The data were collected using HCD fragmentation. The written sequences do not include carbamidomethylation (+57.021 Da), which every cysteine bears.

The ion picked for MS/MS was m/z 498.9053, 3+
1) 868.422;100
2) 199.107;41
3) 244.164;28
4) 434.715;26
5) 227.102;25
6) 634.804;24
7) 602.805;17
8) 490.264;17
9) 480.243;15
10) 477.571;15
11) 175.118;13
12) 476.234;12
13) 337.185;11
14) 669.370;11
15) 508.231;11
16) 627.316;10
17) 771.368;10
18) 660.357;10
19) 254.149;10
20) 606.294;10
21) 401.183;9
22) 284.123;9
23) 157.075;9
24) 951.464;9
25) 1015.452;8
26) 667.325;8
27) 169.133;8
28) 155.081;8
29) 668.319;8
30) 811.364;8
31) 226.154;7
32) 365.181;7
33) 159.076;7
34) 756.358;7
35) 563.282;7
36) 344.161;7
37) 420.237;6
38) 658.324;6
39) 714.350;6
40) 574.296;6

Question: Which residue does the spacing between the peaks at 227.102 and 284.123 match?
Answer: Here the gap is 57.021, a match for glycine (G) with its residue mass of 57.021.

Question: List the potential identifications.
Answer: PEGPVM(+15.99)PGSHSVER, 99%

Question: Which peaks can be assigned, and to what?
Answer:
155.081,internal GP
175.118,y(1)
199.107,a(2)
227.102,b(2)
254.149,internal GPV
284.123,b(3)
344.161,internal PVM(+15.99)
401.183,internal GPVM(+15.99)
434.715,y(8)++
476.234,y(9)-CH4SO++
477.571,p-CH4SO+++
480.243,b(5)
490.264,y(4)
508.231,y(9)++
563.282,b(6)-CH4SO
574.296,y(11)-CH4SO++
602.805,y(12)-CH4SO++
606.294,y(11)++
627.316,y(5)
634.804,y(12)++
714.350,y(6)
771.368,y(7)
868.422,y(8)
951.464,y(9)-CH4SO
1015.452,y(9)

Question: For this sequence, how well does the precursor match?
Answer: Calculated m/z: 498.9050; error: +0.5 ppm.